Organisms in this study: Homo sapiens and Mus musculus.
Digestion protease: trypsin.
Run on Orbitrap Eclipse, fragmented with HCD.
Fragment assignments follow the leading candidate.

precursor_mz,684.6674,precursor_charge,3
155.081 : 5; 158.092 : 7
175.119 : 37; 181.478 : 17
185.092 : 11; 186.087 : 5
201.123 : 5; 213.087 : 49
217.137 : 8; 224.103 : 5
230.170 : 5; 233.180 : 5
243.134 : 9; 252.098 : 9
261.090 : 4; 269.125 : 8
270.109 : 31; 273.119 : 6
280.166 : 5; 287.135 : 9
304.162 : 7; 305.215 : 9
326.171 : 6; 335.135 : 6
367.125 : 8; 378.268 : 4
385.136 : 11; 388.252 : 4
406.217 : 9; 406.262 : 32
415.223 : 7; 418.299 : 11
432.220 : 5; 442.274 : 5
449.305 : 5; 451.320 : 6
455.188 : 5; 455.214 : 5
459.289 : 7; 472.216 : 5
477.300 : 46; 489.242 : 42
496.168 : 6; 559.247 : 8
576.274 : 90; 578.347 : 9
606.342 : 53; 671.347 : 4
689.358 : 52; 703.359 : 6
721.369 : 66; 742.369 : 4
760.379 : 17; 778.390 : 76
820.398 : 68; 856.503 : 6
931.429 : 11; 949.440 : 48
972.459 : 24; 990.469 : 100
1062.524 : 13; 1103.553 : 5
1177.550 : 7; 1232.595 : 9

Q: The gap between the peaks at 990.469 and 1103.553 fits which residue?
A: Subtraction gives 113.084, which matches the residue mass of leucine or isoleucine (L/I) (113.084).

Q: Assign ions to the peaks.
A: {"175.119": "y(1)+ +R", "304.162": "y(2)+ +E", "432.220": "y(3)+ +Q", "489.242": "y(4)+ +G", "576.274": "y(5)+ +S", "689.358": "y(6)+ +L", "820.398": "y(7)+ +M", "949.440": "y(8)+ +E", "1062.524": "y(9)+ +L", "1177.550": "y(10)+ +D", "406.262": "b(1)+ +[TMTpro]-T", "477.300": "b(2)+ +A", "606.342": "b(3)+ +E", "721.369": "b(4)+ +D", "778.390": "b(5)+ +G", "990.469": "b(7)+ +PD", "1103.553": "b(8)+ +L", "1232.595": "b(9)+ +E", "158.092": "y(1)-NH3+", "287.135": "y(2)-NH3+", "472.216": "y(4)-NH3+", "559.247": "y(5)-NH3+", "671.347": "y(6)-H2O+", "931.429": "y(8)-H2O+", "459.289": "b(2)-H2O+", "703.359": "b(4)-H2O+", "760.379": "b(5)-H2O+", "972.459": "b(7)-H2O+", "378.268": "a(1)+", "449.305": "a(2)+", "578.347": "a(3)+", "155.081": "internal GP", "185.092": "internal PD-CO", "186.087": "internal GQ", "201.123": "internal LS", "213.087": "internal PD", "243.134": "internal LE", "261.090": "internal EM", "270.109": "internal DGP", "273.119": "internal SGQ", "326.171": "internal PDL", "385.136": "internal DGPD", "455.214": "internal PDLE", "305.215": "tag ion"}

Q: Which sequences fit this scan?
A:
- [TMTpro]-TAEDGPDLEMLSGQER (prob. 0.99)

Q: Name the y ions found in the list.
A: y1, y2, y3, y4, y5, y6, y7, y8, y9 and y10.

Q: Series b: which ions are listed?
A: b1, b2, b3, b4, b5, b7, b8 and b9.

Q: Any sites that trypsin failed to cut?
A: No missed sites.

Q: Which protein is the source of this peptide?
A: Peptidyl-prolyl cis-trans isomerase FKBP8 (Fkbp8, O35465, Mus musculus), residues 192 to 207.